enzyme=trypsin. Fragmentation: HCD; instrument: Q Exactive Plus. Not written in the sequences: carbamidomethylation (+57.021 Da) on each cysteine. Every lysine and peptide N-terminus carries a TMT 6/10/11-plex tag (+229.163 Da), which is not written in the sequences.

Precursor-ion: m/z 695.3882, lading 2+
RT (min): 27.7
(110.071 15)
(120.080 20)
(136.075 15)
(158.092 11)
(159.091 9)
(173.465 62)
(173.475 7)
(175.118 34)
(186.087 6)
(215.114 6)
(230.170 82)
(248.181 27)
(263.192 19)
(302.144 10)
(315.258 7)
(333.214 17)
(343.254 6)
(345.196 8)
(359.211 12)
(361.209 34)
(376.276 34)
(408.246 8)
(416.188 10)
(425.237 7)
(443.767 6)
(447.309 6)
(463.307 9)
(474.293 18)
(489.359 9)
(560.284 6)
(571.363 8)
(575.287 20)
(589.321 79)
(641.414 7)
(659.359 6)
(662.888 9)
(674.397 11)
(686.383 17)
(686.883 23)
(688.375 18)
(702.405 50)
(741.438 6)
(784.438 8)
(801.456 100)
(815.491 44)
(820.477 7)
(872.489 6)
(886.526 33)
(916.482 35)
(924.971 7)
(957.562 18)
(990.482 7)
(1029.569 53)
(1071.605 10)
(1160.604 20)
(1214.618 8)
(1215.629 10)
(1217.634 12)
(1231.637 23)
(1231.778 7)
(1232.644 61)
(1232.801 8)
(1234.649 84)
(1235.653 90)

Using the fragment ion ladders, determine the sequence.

The precursor ion at m/z 695.3882 carries charge 2+, so its neutral mass is 1388.762 Da.

y series, read from the C-terminus, starting from water plus a proton (19.018):
y1 175.118: +156.100 = R
y(n) 575.287: +400.169 = a gap (residues unknown)
y(n) 688.375: +113.088 = L/I
y(n) 801.456: +113.081 = L/I
y(n) 916.482: +115.026 = D
y(n) 1029.569: +113.087 = L/I
Final y -> MH+: 360.20 = M with the terminal +229.16

b ions in order from the N-terminus, measured from a proton (1.007):
b1 361.209: +360.202 = M with the terminal +229.16
b2 474.293: +113.084 = L/I
b3 589.321: +115.028 = D
b4 702.405: +113.084 = L/I
b5 815.491: +113.086 = L/I
b6 886.526: +71.035 = A
b7 957.562: +71.036 = A
b8 1071.605: +114.043 = N
Step from the final b ion to the whole peptide (MH+ - H2O): 300.15 = a gap (residues unknown)

Given the precursor mass, the b ion at 1071.605 and the y ion at 175.118 break bonds that are 144.05 apart: a gap, perhaps G + S

Putting the steps together: MLDLLAAN[144.05]R. This is not a full sequence. Leu and Ile weigh the same, so both are written L.

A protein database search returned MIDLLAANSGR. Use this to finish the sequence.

The gap of 144.05 is SG, calculated 144.053.
Calculated mass 1388.765 Da; observed 1388.762 Da.

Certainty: 0.99
Peak assignments: {"y1 +R": 175.118, "y6": 575.287, "y7 +L": 688.375, "y8 +L": 801.456, "y9 +D": 916.482, "y10 +I": 1029.569, "b1 +M": 361.209, "b2 +I": 474.293, "b3 +D": 589.321, "b4 +L": 702.405, "b5 +L": 815.491, "b6 +A": 886.526, "b7 +A": 957.562, "b8 +N": 1071.605, "y1-NH3": 158.092, "y2-NH3": 215.114, "y3-NH3": 302.144, "y4-NH3": 416.188, "a1": 333.214, "precursor-H2O++": 686.383, "int(AN)": 186.087, "cleaved tag": 230.170, "precursor-H2O++ 13C": 686.883}